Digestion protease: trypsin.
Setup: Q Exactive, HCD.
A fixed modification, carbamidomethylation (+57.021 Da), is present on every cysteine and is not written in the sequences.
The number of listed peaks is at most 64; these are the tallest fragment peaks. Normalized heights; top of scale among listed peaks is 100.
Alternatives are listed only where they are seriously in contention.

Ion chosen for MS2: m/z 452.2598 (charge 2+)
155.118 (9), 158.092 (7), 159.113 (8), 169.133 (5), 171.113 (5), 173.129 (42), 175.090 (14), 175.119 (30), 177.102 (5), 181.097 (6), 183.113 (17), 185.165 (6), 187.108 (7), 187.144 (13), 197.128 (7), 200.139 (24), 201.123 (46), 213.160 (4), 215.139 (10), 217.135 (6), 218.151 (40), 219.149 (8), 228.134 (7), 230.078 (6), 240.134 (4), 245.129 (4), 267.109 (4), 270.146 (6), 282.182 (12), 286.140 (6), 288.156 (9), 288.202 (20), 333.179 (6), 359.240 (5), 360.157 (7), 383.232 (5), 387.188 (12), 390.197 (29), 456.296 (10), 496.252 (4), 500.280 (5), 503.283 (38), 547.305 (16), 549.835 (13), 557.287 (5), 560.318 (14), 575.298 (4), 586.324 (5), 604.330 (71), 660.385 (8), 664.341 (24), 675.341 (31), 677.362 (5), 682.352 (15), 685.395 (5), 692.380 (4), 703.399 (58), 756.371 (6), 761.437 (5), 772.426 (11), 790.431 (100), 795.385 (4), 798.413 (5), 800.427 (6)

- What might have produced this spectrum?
  ISVTLGDAK
Confidence: very high

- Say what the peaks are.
  y(2) (218.151) | y(3) (333.179) | y(4) (390.197) | y(5) (503.283) | y(6) (604.330) | y(7) (703.399) | y(8) (790.431) | b(2) (201.123) | y(2)-H2O (200.139) | y(6)-H2O (586.324) | y(7)-H2O (685.395) | y(8)-H2O (772.426) | b(2)-H2O (183.113) | b(3)-H2O (282.182) | b(4)-H2O (383.232) | a(2) (173.129) | int. SV-CO (159.113) | int. LG (171.113) | int. SV (187.108) | int. TL-CO (187.144) | int. TL-H2O (197.128) | int. TL (215.139) | int. SVT-H2O (270.146) | int. LGD (286.140) | int. SVT (288.156) | int. TLGD (387.188)